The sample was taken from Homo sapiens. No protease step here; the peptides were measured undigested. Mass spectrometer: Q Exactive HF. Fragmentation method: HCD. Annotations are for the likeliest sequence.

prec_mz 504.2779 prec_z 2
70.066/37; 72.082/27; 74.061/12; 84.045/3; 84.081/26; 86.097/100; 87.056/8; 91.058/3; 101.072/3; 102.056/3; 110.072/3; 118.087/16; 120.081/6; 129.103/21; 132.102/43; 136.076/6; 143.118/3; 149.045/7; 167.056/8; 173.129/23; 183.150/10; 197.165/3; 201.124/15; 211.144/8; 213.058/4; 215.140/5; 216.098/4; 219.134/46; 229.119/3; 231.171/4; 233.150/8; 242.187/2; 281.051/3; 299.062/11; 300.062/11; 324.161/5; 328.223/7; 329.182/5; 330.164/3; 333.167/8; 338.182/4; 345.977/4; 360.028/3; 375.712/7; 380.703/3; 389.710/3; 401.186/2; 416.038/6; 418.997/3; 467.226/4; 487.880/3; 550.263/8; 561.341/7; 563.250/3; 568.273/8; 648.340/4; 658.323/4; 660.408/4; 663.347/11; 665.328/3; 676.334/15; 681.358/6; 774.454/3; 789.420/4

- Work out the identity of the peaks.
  [(132.102, "y1"), (219.134, "y2"), (563.250, "b5"), (676.334, "b6"), (789.420, "b7"), (201.124, "y2-H2O"), (658.323, "b6-H2O"), (648.340, "a6"), (84.045, "immonium E-H2O"), (84.081, "immonium K-NH3"), (86.097, "immonium L/I"), (102.056, "immonium E")]

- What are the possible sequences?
  KEMSSIISL
Certainty: 0.98

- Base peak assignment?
  It is immonium L/I at m/z 86.097: the immonium ion of leucine or isoleucine.

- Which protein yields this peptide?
  Centromere protein F (CENPF, P49454), residues 956 to 964.